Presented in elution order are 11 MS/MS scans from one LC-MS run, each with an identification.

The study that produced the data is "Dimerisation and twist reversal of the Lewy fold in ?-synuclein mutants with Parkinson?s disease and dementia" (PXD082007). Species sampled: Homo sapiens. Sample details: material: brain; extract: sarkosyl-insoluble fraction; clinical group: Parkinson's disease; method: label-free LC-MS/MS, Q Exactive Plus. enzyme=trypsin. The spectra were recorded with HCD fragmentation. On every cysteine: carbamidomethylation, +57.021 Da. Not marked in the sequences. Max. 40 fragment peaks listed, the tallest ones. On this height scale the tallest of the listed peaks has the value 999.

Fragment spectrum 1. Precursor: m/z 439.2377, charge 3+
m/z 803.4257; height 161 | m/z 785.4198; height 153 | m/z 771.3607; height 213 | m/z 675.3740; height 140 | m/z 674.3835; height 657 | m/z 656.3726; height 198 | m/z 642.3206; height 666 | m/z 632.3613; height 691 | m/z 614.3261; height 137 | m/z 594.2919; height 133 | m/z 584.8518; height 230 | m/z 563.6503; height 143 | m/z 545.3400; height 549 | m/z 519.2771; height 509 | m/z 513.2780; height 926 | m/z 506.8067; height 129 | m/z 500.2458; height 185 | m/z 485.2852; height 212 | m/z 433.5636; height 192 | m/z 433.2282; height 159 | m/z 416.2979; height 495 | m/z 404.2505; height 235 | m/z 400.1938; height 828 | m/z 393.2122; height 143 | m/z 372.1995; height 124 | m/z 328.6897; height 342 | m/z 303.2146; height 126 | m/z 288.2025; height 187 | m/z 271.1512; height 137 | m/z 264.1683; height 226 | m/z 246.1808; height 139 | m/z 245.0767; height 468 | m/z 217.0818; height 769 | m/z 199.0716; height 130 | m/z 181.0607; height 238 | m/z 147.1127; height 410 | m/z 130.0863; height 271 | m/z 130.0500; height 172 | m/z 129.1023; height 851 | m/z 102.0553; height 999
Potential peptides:
#1 NRELEEELRK	very high, 99%
Theoretical neutral mass: 1314.6892 Da | Precursor error: +1.6 ppm | Protein's organism: Homo sapiens | Order not shown by the fragments: N1-R2
Matched peaks: 102.0553 [immonium E] | 129.1023 [y1-H2O] | 130.0863 [y1-NH3] | 147.1127 [y1] | 264.1683 [y4-H2O++] | 271.1512 [b2] | 303.2146 [y2] | 328.6897 [y5-H2O++] | 372.1995 [a3] | 393.2122 [y6-H2O++] | 400.1938 [b3] | 416.2979 [y3] | 433.5636 [parent-NH3+++] | 485.2852 [a4] | 513.2780 [b4] | 545.3400 [y4] | 614.3261 [a5] | 642.3206 [b5] | 656.3726 [y5-H2O] | 674.3835 [y5] | 771.3607 [b6] | 785.4198 [y6-H2O] | 803.4257 [y6]

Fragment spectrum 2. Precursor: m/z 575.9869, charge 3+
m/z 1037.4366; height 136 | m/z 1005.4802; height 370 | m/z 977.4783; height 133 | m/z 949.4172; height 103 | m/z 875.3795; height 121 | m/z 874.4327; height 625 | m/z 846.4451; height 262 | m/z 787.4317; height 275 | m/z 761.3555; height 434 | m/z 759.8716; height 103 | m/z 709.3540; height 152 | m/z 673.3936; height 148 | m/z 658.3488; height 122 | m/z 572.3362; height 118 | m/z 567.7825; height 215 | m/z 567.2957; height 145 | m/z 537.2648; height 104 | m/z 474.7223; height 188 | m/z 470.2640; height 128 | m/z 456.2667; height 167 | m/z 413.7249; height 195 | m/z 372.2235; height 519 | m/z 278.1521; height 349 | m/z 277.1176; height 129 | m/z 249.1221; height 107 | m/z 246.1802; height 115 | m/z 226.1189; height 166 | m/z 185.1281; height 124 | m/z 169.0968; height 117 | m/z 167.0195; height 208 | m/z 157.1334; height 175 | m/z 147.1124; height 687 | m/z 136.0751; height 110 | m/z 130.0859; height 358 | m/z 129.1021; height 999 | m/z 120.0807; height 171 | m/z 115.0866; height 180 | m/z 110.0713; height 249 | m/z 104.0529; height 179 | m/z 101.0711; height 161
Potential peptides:
#1 KGQTKDPALNTSLPQK	high, 90%
Theoretical neutral mass: 1724.9421 Da | Precursor error: -1.9 ppm | Protein's organism: Homo sapiens | Order not shown by the fragments: K1-D6, P7-A8, S12-L13, P14-Q15
Matched peaks: 101.0711 [immonium Q] | 129.1021 [y1-H2O] | 130.0859 [y1-NH3] | 147.1124 [y1] | 169.0968 [b2-NH3] | 372.2235 [y3] | 413.7249 [b8++] | 470.2640 [b9++] | 572.3362 [y5] | 658.3488 [b6] | 673.3936 [y6] | 787.4317 [y7]

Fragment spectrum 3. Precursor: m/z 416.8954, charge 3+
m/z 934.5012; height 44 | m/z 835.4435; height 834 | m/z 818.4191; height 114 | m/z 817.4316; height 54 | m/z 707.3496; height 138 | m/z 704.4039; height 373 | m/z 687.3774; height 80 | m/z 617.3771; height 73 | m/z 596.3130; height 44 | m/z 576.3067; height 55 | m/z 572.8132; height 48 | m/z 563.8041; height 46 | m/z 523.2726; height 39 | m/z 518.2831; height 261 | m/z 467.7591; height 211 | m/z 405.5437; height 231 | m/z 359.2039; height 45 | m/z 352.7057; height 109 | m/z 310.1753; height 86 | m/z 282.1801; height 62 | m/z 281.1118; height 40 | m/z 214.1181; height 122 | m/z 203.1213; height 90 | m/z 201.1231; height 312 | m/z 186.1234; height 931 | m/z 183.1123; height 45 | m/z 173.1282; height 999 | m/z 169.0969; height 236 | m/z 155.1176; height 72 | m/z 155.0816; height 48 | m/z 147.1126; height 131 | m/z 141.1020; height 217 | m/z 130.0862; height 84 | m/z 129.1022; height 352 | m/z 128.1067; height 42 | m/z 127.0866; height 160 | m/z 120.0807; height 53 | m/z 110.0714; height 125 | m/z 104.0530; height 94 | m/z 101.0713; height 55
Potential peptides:
#1 NVTVMSLRSNK	very high, 99%
Theoretical neutral mass: 1247.6656 Da | Precursor error: -1.0 ppm | Protein's organism: Homo sapiens | Order not shown by the fragments: N1-V2, L7-N10
Matched peaks: 104.0530 [immonium M] | 129.1022 [y1-H2O] | 130.0862 [y1-NH3] | 147.1126 [y1] | 173.1282 [internal VT-CO] | 183.1123 [internal VT-H2O] | 186.1234 [a2] | 201.1231 [internal VT] | 214.1181 [b2] | 352.7057 [y6++] | 467.7591 [y8++] | 518.2831 [y9++] | 617.3771 [y5] | 687.3774 [y6-NH3] | 704.4039 [y6] | 817.4316 [y7-H2O] | 818.4191 [y7-NH3] | 835.4435 [y7]

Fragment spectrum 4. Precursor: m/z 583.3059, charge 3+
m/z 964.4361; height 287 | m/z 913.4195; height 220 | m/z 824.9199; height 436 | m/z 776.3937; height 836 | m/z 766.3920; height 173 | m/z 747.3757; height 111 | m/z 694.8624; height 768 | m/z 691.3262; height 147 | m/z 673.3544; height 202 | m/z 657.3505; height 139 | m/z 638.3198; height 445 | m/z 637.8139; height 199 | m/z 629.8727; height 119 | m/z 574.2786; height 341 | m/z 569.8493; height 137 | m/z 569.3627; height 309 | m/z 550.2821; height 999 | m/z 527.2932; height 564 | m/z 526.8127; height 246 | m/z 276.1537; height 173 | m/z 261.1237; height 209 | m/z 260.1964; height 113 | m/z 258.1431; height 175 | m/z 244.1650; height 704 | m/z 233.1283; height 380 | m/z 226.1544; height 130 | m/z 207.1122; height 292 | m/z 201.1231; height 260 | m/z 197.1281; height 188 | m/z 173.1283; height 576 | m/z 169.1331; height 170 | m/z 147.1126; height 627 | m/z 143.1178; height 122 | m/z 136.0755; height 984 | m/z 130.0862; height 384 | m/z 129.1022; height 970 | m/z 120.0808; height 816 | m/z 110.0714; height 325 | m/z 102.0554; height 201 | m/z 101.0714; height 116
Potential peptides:
#1 VPYIVRQCVEEVEK	high, 90%
Theoretical neutral mass: 1746.8975 Da | Precursor error: -0.9 ppm | Protein's organism: Homo sapiens | Order not shown by the fragments: V5-V12
Matched peaks: 101.0714 [immonium Q] | 102.0554 [immonium E] | 129.1022 [y1-H2O] | 130.0862 [y1-NH3] | 136.0755 [immonium Y] | 147.1126 [y1] | 169.1331 [a2] | 197.1281 [b2] | 258.1431 [y2-H2O] | 276.1537 [y2] | 550.2821 [y13+++] | 638.3198 [y10++] | 694.8624 [y11++] | 776.3937 [y12++] | 824.9199 [y13++]

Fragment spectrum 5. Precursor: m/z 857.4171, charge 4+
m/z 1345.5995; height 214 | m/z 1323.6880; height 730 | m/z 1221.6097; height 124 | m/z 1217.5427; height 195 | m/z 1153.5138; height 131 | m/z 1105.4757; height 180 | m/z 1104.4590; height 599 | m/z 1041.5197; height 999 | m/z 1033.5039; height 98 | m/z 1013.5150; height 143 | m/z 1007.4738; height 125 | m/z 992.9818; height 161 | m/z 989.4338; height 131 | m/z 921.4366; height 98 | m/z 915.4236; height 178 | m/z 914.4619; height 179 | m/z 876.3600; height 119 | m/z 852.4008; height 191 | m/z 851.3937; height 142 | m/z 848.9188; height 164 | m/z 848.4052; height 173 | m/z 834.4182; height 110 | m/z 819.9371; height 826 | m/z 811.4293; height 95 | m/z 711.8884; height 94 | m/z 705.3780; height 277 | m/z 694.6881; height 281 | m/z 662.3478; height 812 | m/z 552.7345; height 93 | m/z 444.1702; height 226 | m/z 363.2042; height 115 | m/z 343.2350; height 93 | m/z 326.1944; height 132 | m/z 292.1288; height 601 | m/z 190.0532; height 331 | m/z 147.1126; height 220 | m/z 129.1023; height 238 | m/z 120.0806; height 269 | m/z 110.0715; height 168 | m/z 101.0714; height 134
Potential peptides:
#1 [+42.0106]-M[+15.9949]ESARENIDLQPGSSDPRSQPINLNHYATK	high, 90%
Theoretical neutral mass: 3425.6270 Da | Precursor error: +3.6 ppm | Protein's organism: Homo sapiens | Order not shown by the fragments: E2-I8, P12-D16, P17-T29
Matched peaks: 101.0714 [immonium Q] | 110.0715 [immonium H] | 129.1023 [y1-H2O] | 147.1126 [y1] | 190.0532 [b1] | 444.1702 [internal PGSSD] | 552.7345 [b9++] | 694.6881 [y19+++] | 811.4293 [y14-NH3++] | 819.9371 [y14++] | 989.4338 [b8] | 1041.5197 [y19++] | 1104.4590 [b9] | 1217.5427 [b10] | 1345.5995 [b11]

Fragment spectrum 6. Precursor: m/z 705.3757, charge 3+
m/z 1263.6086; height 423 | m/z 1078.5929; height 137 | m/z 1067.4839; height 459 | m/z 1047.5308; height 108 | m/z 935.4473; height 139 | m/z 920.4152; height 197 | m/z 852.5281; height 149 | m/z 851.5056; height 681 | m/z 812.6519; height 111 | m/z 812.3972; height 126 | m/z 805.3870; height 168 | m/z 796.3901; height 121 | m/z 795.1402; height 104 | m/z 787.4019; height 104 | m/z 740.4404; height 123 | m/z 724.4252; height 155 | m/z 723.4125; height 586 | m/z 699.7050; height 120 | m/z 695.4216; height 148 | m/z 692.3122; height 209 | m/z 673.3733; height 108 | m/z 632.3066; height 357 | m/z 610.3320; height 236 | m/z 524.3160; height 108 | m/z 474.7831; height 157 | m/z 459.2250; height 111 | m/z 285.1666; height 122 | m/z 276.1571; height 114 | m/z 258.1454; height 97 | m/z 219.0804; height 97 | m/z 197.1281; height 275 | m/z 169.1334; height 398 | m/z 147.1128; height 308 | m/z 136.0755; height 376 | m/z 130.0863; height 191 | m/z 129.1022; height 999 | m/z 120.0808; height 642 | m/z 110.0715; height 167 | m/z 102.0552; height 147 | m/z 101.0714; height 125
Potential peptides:
#1 QRPEVIKPVFDLGETEEK	very high, 99%
Theoretical neutral mass: 2113.1055 Da | Precursor error: -0.1 ppm | Protein's organism: Homo sapiens | Order not shown by the fragments: Q1-R2, P3-V5, G13-E16
Matched peaks: 101.0714 [a1] | 102.0552 [immonium E] | 120.0808 [immonium F] | 129.1022 [y1-H2O] | 130.0863 [y1-NH3] | 147.1128 [y1] | 169.1334 [internal PV-CO] | 197.1281 [internal PV] | 258.1454 [y2-H2O] | 276.1571 [y2] | 285.1666 [b2] | 459.2250 [internal PVFD] | 474.7831 [b8++] | 524.3160 [b9++] | 610.3320 [b5] | 632.3066 [y11++] | 692.3122 [y6] | 695.4216 [a6] | 699.7050 [parent-NH3+++] | 723.4125 [b6] | 805.3870 [y7] | 851.5056 [b7] | 920.4152 [y8] | 1067.4839 [y9] | 1263.6086 [y11]

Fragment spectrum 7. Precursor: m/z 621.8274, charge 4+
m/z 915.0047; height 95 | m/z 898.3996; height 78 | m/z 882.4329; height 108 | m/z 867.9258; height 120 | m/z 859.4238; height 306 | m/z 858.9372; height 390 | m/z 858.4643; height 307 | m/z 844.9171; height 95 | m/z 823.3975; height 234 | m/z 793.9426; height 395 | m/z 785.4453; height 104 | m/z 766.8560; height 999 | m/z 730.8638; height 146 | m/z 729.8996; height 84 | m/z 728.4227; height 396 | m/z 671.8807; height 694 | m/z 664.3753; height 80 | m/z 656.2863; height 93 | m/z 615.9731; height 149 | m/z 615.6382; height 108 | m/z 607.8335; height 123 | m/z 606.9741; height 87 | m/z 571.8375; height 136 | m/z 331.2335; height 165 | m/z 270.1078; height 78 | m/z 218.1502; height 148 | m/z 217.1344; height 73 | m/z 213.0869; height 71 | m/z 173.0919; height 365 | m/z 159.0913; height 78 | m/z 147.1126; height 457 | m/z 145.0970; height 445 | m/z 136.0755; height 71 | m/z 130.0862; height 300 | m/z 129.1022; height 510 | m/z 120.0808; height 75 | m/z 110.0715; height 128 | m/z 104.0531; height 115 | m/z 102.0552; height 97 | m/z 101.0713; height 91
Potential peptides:
#1 TAVDGPDLEMLTGQERVALANRK	high, 90%
Theoretical neutral mass: 2483.2802 Da | Precursor error: +0.1 ppm | Protein's organism: Homo sapiens | Order not shown by the fragments: T1-A2, V3-D7, T12-R22
Matched peaks: 101.0713 [immonium Q] | 102.0552 [immonium E] | 104.0531 [immonium M] | 129.1022 [y1-H2O] | 130.0862 [y1-NH3] | 145.0970 [a2] | 147.1126 [y1] | 173.0919 [b2] | 213.0869 [internal PD] | 270.1078 [internal DGP] | 656.2863 [b7] | 671.8807 [y12++] | 728.4227 [y13++] | 793.9426 [y14++] | 858.4643 [y15++] | 915.0047 [y16++]

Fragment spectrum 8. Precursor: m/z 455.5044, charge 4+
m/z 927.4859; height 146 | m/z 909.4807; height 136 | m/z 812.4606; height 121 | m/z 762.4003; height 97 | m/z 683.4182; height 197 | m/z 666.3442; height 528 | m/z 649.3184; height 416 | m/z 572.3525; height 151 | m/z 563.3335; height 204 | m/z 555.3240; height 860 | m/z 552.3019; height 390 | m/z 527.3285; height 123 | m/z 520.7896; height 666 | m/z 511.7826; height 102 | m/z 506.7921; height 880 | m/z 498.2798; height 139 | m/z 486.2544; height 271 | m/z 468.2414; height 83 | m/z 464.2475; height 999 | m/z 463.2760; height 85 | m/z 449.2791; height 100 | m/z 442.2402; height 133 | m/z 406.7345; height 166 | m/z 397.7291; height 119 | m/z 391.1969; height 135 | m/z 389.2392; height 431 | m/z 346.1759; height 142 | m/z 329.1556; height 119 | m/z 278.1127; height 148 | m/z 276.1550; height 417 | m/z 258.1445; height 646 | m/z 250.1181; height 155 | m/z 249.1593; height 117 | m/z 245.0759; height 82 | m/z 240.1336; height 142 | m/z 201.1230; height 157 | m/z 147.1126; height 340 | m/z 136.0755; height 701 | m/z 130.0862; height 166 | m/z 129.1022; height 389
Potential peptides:
#1 DGRILKEDILNYLEK	very high, 99%
Theoretical neutral mass: 1817.9887 Da | Precursor error: -0.1 ppm | Protein's organism: Homo sapiens | Order not shown by the fragments: D1-R3
Matched peaks: 129.1022 [y1-H2O] | 130.0862 [y1-NH3] | 136.0755 [immonium Y] | 147.1126 [y1] | 245.0759 [internal ED] | 250.1181 [internal NY-CO] | 258.1445 [y2-H2O] | 276.1550 [y2] | 278.1127 [internal NY] | 329.1556 [b3] | 389.2392 [y3] | 391.1969 [internal LNY] | 397.7291 [b7-H2O++] | 406.7345 [b7++] | 442.2402 [b4] | 464.2475 [b8++] | 486.2544 [internal LKED] | 511.7826 [b9-H2O++] | 520.7896 [b9++] | 527.3285 [a5] | 552.3019 [y4] | 555.3240 [b5] | 649.3184 [y5-NH3] | 666.3442 [y5] | 683.4182 [b6] | 762.4003 [y6-NH3] | 812.4606 [b7] | 909.4807 [b8-H2O] | 927.4859 [b8]

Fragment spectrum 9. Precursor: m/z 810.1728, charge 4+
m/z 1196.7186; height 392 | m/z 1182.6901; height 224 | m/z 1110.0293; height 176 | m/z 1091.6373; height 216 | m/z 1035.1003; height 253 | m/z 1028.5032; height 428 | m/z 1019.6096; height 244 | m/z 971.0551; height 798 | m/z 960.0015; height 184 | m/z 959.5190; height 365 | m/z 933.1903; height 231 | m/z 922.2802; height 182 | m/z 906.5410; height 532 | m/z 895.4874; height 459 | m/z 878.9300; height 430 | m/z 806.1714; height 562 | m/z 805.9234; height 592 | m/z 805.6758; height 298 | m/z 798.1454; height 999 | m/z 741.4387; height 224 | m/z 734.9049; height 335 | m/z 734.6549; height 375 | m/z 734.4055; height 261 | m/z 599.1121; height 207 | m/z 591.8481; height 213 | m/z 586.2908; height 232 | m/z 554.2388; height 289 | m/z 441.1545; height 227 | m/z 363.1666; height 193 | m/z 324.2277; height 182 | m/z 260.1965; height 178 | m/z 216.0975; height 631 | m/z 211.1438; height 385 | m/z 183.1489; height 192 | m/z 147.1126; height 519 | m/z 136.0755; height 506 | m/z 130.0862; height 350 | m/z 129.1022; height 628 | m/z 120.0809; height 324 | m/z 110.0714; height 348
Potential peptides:
#1 MGDHLTNLHRLGGPEAGLGEYLFERLTLK	high, 90%
Theoretical neutral mass: 3236.6765 Da | Precursor error: -4.4 ppm | Protein's organism: Homo sapiens | Order not shown by the fragments: M1-D3, T6-G17, L18-E20, F23-T27
Matched peaks: 110.0714 [immonium H] | 120.0809 [immonium F] | 129.1022 [y1-H2O] | 130.0862 [y1-NH3] | 136.0755 [immonium Y] | 147.1126 [y1] | 216.0975 [internal TN] | 260.1965 [y2] | 441.1545 [b4] | 554.2388 [b5] | 586.2908 [b17+++] | 591.8481 [y9++] | 734.4055 [y26++++] | 734.6549 [y26++++ 13C] | 734.9049 [y26++++ 13C2] | 805.6758 [parent-H2O++++] | 805.9234 [parent-NH3++++] | 806.1714 [parent-NH3++++ 13C] | 878.9300 [b17++] | 895.4874 [y24+++] | 906.5410 [y7] | 933.1903 [y25+++] | 1028.5032 [b20++] | 1110.0293 [b21++] | 1182.6901 [y9]

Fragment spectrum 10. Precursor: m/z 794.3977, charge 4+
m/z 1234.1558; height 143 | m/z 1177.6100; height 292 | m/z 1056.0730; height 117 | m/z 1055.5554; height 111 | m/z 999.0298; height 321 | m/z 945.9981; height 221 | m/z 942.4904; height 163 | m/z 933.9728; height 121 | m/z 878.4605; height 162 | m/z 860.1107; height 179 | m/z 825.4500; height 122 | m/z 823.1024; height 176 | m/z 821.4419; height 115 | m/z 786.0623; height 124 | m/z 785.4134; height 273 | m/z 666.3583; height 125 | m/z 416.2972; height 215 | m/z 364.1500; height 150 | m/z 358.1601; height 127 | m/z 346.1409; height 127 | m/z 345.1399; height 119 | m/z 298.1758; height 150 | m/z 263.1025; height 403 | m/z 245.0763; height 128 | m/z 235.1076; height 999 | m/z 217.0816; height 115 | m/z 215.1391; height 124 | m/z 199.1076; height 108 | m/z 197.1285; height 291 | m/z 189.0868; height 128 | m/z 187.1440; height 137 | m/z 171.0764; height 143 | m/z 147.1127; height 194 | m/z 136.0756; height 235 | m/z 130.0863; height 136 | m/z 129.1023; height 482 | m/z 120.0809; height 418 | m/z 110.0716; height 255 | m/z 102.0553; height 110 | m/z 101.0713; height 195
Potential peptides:
#1 DFTSEQIDEILQNHTEIVFARTSPQQK	high, 90%
Theoretical neutral mass: 3173.5629 Da | Precursor error: -0.4 ppm | Protein's organism: Homo sapiens | Order not shown by the fragments: D1-F2, S4-Q6, D8-I10, H14-Q26
Matched peaks: 101.0713 [immonium Q] | 102.0553 [immonium E] | 110.0716 [immonium H] | 120.0809 [immonium F] | 129.1023 [y1-H2O] | 130.0863 [y1-NH3] | 147.1127 [y1] | 171.0764 [internal TS-H2O] | 189.0868 [internal TS] | 217.0816 [internal SE] | 235.1076 [a2] | 245.0763 [internal DE] | 263.1025 [b2] | 345.1399 [internal SEQ] | 346.1409 [b3-H2O] | 358.1601 [internal IDE] | 364.1500 [b3] | 666.3583 [y17+++] | 785.4134 [y20+++] | 821.4419 [y14++] | 823.1024 [y21+++] | 878.4605 [y15++] | 933.9728 [y16-NH3++] | 942.4904 [y16++] | 999.0298 [y17++] | 1177.6100 [y20++] | 1234.1558 [y21++]

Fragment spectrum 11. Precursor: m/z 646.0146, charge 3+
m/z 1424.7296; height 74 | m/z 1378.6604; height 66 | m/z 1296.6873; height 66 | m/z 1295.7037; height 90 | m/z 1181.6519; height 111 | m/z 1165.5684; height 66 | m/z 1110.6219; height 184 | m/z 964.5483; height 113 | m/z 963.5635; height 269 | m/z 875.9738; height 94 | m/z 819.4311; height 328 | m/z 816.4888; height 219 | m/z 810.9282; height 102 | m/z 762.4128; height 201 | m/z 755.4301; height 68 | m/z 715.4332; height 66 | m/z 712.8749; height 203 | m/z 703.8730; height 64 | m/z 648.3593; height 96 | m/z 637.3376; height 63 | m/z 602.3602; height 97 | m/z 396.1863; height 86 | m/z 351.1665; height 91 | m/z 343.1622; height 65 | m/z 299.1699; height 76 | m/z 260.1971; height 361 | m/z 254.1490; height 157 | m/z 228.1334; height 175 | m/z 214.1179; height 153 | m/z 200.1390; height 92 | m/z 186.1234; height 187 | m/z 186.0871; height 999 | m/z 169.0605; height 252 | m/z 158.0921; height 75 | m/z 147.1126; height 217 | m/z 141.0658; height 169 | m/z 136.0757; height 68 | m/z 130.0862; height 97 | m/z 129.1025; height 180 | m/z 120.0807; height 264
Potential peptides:
#1 ANINVENAFFTLARDIK	very high, 99%
Theoretical neutral mass: 1935.0214 Da | Precursor error: +0.3 ppm | Protein's organism: Homo sapiens | Order not shown by the fragments: A1-N2, A13-D15
Matched peaks: 120.0807 [immonium F] | 129.1025 [y1-H2O] | 130.0862 [y1-NH3] | 147.1126 [y1] | 158.0921 [a2] | 169.0605 [b2-NH3] | 186.0871 [b2] | 186.1234 [internal NV-CO] | 200.1390 [internal NI-CO] | 214.1179 [internal NV] | 228.1334 [internal NI] | 260.1971 [y2] | 299.1699 [b3] | 343.1622 [internal NVE] | 396.1863 [b4-NH3] | 602.3602 [y5] | 648.3593 [y11++] | 703.8730 [y12-H2O++] | 712.8749 [y12++] | 715.4332 [y6] | 762.4128 [y13++] | 810.9282 [y14-NH3++] | 816.4888 [y7] | 819.4311 [y14++] | 875.9738 [y15++] | 963.5635 [y8] | 1110.6219 [y9] | 1181.6519 [y10] | 1295.7037 [y11] | 1424.7296 [y12]